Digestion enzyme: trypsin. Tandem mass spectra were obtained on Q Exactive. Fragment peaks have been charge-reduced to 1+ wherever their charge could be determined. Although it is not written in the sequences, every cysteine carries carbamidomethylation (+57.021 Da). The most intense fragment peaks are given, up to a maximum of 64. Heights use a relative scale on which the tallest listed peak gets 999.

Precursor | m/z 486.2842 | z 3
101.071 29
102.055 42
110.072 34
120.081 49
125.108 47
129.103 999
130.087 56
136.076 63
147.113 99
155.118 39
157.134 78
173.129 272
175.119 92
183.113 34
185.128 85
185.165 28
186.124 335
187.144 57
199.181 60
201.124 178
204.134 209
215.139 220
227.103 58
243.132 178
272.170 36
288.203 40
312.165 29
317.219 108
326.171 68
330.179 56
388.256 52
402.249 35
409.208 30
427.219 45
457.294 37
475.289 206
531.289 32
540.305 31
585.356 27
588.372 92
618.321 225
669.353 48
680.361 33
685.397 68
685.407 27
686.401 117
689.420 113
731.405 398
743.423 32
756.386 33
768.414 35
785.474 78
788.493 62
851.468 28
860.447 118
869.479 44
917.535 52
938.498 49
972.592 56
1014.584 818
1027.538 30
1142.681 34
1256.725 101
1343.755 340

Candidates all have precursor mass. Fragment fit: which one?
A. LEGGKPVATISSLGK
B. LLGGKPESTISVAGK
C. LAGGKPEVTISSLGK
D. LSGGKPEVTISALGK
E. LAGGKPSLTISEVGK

D fits best. Matching b and y ions: 6 for A, 3 for B, 5 for C, 16 for D and 4 for E.

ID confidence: near certain, 99%
Peak annotations:
m/z 102.06: Imm-E
m/z 129.10: y1-H2O+
m/z 130.09: y1-NH3+
m/z 147.11: y1+
m/z 157.13: int. AL-CO
m/z 173.13: a2+
m/z 183.11: b2-H2O+
m/z 185.13: int. AL
m/z 186.12: y2-H2O+
m/z 187.14: int. TI-CO
m/z 201.12: b2+
m/z 204.13: y2+
m/z 215.14: int. TI
m/z 227.10: int. PE
m/z 317.22: y3+
m/z 326.17: int. PEV
m/z 330.18: int. SGGK
m/z 388.26: y4+
m/z 427.22: int. PEVT
m/z 475.29: y5+
m/z 540.31: int. PEVTI
m/z 588.37: y6+
m/z 669.35: b7+
m/z 689.42: y7+
m/z 788.49: y8+
m/z 851.47: b9-H2O+
m/z 869.48: b9+
m/z 917.54: y9+
m/z 1014.58: y10+
m/z 1142.68: y11+
m/z 1256.73: y13+
m/z 1343.76: y14+